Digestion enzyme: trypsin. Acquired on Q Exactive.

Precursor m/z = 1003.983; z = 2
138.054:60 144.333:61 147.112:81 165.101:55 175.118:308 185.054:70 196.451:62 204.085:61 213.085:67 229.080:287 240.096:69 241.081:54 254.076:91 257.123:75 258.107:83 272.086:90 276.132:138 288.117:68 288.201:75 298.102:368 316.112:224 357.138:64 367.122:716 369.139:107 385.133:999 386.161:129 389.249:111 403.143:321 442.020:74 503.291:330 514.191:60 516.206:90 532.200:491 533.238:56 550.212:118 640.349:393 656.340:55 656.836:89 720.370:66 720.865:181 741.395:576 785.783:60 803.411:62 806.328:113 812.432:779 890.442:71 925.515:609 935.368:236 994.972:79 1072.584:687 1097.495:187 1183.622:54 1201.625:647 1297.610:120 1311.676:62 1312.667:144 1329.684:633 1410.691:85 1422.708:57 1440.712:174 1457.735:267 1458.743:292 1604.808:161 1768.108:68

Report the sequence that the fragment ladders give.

The neutral mass calculated from the precursor m/z 1003.983 and charge 2+ is 2005.951 Da.

y series, C-terminal end first, starting from the mass of water plus a proton (19.018):
y1 175.118: +156.100 = R
y2 288.201: +113.083 = L/I
y3 389.249: +101.048 = T
y4 503.291: +114.042 = N
y5 640.349: +137.058 = H
y6 741.395: +101.046 = T
y7 812.432: +71.037 = A
y8 925.515: +113.083 = L/I
y9 1072.584: +147.069 = F
y10 1201.625: +129.041 = E
y11 1329.684: +128.059 = Q
y12 1457.735: +128.051 = Q
y13 1604.808: +147.073 = F
What is left from the last y ion to MH+: 402.15 = a stretch that the mass alone does not identify

With a proton (1.007) as the starting point, the b ladder from the N-terminus reads:
b2 229.080: +228.073 = a gap consistent with N + N
b3 316.112: +87.032 = S
b4 403.143: +87.031 = S
b5 550.212: +147.069 = F
b7 806.328: +256.116 = a gap consistent with Q + Q
b8 935.368: +129.040 = E

Combined: <228.073>SSFQQEFLATHNTLR. These steps give only the mass of each gap. I and L are not distinguished.

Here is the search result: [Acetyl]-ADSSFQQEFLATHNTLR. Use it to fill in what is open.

The gap of 228.073 is [Acetyl]-AD, calculated 228.075.
The peptide's calculated mass is 2005.949 Da.

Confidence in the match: secure, 99%
Ion assignments:
175.118,y1
229.080,b2
240.096,int QE-H2O
257.123,int QQ
258.107,int QE
276.132,int FQ
288.117,a3
288.201,y2
298.102,b3-H2O
316.112,b3
385.133,b4-H2O
389.249,y3
403.143,b4
503.291,y4
532.200,b5-H2O
550.212,b5
640.349,y5
656.340,y11-H2O 2+
656.836,y11-NH3 2+
720.370,y12-H2O 2+
720.865,y12-NH3 2+
741.395,y6
806.328,b7
812.432,y7
925.515,y8
935.368,b8
994.972,p-H2O 2+
1072.584,y9
1183.622,y10-H2O
1201.625,y10
1311.676,y11-H2O
1312.667,y11-NH3
1329.684,y11
1440.712,y12-NH3
1457.735,y12
1458.743,y12 iso1
1604.808,y13